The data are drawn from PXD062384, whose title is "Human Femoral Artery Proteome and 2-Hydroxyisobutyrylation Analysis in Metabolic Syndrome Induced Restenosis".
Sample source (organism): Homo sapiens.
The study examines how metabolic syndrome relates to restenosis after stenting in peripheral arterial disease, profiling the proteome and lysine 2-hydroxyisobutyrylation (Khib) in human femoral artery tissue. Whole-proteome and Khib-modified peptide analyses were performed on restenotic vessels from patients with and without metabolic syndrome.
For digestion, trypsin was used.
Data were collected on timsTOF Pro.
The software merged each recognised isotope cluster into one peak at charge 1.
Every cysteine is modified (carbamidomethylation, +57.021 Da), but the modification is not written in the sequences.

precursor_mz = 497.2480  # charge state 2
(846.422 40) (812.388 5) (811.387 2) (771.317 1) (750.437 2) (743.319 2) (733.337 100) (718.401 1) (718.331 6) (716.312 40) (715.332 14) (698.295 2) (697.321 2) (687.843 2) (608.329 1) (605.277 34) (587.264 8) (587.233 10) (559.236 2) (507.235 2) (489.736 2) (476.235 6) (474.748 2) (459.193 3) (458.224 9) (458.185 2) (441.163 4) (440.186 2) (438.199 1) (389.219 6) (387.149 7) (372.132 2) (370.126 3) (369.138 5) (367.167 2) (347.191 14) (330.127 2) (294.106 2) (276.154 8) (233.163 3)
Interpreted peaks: 233.163 a2+; 276.154 y2+; 330.127 int(EEA); 347.191 y3+; 367.167 y6++; 369.138 int(QEE-H2O); 387.149 int(QEE); 389.219 b3+; 458.185 int(QEEA); 458.224 y4-H2O+; 476.235 y4+; 587.264 y5-H2O+; 605.277 y5+; 715.332 y6-H2O+; 716.312 y6-NH3+; 718.331 b6+; 733.337 y6+; 846.422 y7+
ID: FLQEEAEK (near certain, 99%)
Elemental formula: C44H68N10O16
Theoretical neutral mass: 992.4815 Da
Precursor error: -0.0 ppm
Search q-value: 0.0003
Neutral mass: 992.481 Da
Order taken from the database: E7-K8